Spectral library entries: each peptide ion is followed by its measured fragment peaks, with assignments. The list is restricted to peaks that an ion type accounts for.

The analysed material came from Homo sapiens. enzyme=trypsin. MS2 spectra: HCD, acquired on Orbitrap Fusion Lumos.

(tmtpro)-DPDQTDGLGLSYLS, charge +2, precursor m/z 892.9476
136.076 32 Imm-Y
143.118 7 int GL-28
171.113 4 int GL
201.123 6 y2-18
219.133 9 y2
223.107 16 int SY-28
228.134 3 int GLG
240.134 9 int GLS-18
249.159 12 int YL-28
251.102 10 int SY
258.144 8 int GLS
274.103 13 int TDG
277.154 8 int YL
286.139 2 int DGL
341.145 4 int PDQ
364.186 9 y3-18
420.241 72 b1
614.242 3 int PDQTDG
632.321 32 b3
732.384 3 a4
760.379 50 b4
843.416 6 b5-18
861.427 13 b5
976.454 35 b6
1015.464 4 b7-18
1016.448 2 b7-17
1033.475 100 b7
1118.563 13 a8
1128.550 3 b8-18
1146.558 33 b8
1185.563 13 b9-18
1203.580 44 b9
1288.668 4 a10
1316.664 11 b10
1385.686 27 b11-18
1403.696 5 b11
Assignment confidence: 99%

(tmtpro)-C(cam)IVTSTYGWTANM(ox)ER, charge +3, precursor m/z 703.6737
136.076 52 Imm-Y
159.091 46 Imm-W
175.119 16 y1
304.161 5 y2
305.214 8 intact tag
387.198 4 y3-64
451.196 4 y3
465.245 62 b1
501.241 11 y4-64
550.335 10 a2
565.239 10 y4
572.278 20 y5-64
578.329 100 b2
636.275 22 y5
649.405 4 a3
673.326 29 y6-64
677.397 57 b3
737.324 30 y6
760.433 5 b4-18
778.444 29 b4
847.465 14 b5-18
859.404 16 y7-64
865.477 8 b5
916.425 63 y8-64
923.399 11 y7
938.523 5 a6
948.513 38 b6-18
966.525 8 b6
980.424 36 y8
1079.487 19 y9-64
1143.487 11 y9
1186.606 15 b8
1267.572 4 y11-64
1268.573 4 y11-64 isotope
Assignment confidence: 99%